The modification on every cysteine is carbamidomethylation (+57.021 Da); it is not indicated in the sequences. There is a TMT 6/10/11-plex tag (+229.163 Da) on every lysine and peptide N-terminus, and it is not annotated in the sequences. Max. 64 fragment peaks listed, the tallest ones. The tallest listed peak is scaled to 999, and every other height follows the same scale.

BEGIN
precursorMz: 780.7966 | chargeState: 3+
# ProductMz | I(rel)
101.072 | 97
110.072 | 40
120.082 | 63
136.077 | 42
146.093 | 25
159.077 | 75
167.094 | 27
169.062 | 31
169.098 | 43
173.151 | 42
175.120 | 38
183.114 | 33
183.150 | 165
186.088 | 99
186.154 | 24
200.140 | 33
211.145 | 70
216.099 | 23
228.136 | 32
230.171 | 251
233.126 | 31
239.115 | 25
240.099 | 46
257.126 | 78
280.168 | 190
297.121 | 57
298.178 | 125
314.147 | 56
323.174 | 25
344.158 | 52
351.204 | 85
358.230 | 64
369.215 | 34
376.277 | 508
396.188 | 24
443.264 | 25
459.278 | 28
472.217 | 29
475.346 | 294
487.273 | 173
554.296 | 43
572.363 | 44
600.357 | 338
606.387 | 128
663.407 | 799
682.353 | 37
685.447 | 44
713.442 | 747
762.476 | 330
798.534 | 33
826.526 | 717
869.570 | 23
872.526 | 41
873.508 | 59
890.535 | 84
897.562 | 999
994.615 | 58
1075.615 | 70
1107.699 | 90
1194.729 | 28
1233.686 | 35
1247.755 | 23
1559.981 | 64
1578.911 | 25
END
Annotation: 897.562 = b6+, 663.407 = y4+, 713.442 = b4+, 826.526 = b5+, 376.277 = y1+, 600.357 = b3+, 762.476 = y5+, 475.346 = y2+, 230.171 = intact tag, 280.168 = int PIS-H2O, 487.273 = b2+, 183.150 = int PI-CO, 606.387 = y3+, 298.178 = int PIS, 186.088 = int GQ, 101.072 = Imm-Q, 1107.699 = b8+, 890.535 = y6+, 257.126 = int QQ, 159.077 = int SA, 1075.615 = y8+, 211.145 = int PI, 358.230 = b1+, 873.508 = y6-NH3+, 994.615 = b7+, 314.147 = int GQQ, 344.158 = int SAGQ, 685.447 = a4+, 572.363 = a3+, 554.296 = int PISAGQ, 169.098 = int AP, 1233.686 = y10+, 369.215 = int APIS, 200.140 = int QV-CO, 798.534 = a5+, 228.136 = int QV, 1194.729 = b9+, 459.278 = a2+, 1578.911 = b13+, 869.570 = a6+, 216.099 = int SAG, 1247.755 = b10-H2O+
Suggested sequence: QELLIAPISAGQQVGMVK
Reliability: confident
Lower-ranked matches: none
Modifications: only the fixed ones
Chemical formula: C99[13C]8H184N24[15N]2O29S
Precursor error: +1.2 ppm
Share of listed intensity explained: 89%
Bonds covered: 16 of 17
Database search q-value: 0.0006
Organism: Cupriavidus necator
Measured neutral mass: 2339.368 Da
Residues the ladder does not order: G11-Q12

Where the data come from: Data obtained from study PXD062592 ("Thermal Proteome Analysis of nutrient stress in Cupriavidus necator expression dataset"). The analysed material came from Cupriavidus necator H16. Recorded for this sample: strain: H16; material: cells. Proteins were cut into peptides with trypsin. MS used: Q Exactive. Charge deconvolution was applied to those fragments whose charge was readable.